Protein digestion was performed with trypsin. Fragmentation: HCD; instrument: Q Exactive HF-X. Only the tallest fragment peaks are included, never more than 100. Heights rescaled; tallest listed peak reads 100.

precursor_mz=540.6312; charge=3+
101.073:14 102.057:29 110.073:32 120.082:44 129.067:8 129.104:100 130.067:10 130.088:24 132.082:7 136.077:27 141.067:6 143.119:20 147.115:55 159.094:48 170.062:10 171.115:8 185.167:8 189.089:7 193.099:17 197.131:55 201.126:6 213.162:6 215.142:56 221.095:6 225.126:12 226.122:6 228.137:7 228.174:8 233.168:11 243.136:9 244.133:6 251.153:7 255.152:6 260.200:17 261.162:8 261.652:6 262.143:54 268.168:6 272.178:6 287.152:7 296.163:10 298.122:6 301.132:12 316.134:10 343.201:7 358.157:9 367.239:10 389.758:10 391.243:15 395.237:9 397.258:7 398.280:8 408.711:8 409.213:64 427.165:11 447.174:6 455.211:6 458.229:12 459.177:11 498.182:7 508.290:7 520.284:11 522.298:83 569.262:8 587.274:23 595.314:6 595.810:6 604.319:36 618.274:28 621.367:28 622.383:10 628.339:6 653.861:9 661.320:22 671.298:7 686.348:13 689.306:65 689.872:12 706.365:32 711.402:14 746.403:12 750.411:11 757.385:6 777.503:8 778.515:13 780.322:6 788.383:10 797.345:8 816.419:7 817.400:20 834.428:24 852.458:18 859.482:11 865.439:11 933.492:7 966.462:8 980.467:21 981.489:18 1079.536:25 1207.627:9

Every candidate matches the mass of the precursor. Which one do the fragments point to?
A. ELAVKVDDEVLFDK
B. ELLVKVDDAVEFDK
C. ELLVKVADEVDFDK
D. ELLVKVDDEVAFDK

Answer: A, ELAVKVDDEVLFDK. Match counts for b and y ions: 14 for A, 4 for B, 4 for C and 4 for D.

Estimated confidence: 0.99
Fragment assignments: {"129.104": "y1-H2O", "522.298": "y4", "409.213": "y3", "215.142": "a2", "147.115": "y1", "262.143": "y2", "120.082": "imm. F", "604.319": "y10++", "102.057": "a1", "621.367": "y5", "1079.536": "y9", "130.088": "y1-NH3", "980.467": "y8", "852.458": "b8-H2O", "225.126": "b2-H2O", "458.229": "internal KVDD", "865.439": "y7", "750.411": "y6", "459.177": "internal VDDE", "296.163": "b3-H2O", "653.861": "y11++", "243.136": "b2", "1207.627": "y10", "395.237": "b4-H2O", "398.280": "internal AVKV", "343.201": "internal KVD", "244.133": "y2-H2O", "261.652": "y4++", "595.810": "y10-NH3++", "595.314": "y10-H2O++"}
Likely co-fragmented peptide: HYGPYAVQWEMLK (3+, m/z 541.27): y2 260.200, b2 301.132, b3 358.157, y3 391.243, b4 455.211, y4 520.284, b5 618.274, b6 689.306, y5 706.365, b7 788.383, y6 834.428, y7 933.492